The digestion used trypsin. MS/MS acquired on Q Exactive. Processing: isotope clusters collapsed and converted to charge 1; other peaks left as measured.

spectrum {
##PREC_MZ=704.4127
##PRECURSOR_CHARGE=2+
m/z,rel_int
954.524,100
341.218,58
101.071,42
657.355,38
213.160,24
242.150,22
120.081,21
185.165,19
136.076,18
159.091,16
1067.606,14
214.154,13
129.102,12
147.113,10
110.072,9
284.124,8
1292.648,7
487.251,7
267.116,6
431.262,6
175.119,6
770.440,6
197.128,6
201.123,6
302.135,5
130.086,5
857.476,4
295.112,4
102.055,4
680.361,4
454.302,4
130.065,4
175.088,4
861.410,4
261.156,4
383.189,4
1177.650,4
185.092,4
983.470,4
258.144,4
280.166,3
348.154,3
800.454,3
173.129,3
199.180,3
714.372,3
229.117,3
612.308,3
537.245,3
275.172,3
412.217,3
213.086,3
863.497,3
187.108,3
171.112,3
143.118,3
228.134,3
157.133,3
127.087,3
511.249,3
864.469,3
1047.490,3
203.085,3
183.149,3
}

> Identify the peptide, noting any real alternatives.
VLQLPSLPEGVQK
Estimated confidence: 99%

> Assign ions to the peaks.
imm Q 101.071
imm E 102.055
y1-H2O 129.102
y1-NH3 130.086
y1 147.113
internal-SL-CO 173.129
internal-PS 185.092
a2 185.165
internal-SL 201.123
b2 213.160
internal-LQ-CO 214.154
internal-VQ 228.134
internal-LQ 242.150
y2-NH3 258.144
y2 275.172
internal-PEG 284.124
b3 341.218
internal-PEGV 383.189
y4 431.262
b4 454.302
internal-PEGVQ 511.249
y6 657.355
y7 770.440
y8 857.476
y9 954.524
y10 1067.606
y11-H2O 1177.650

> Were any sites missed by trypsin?
There are none.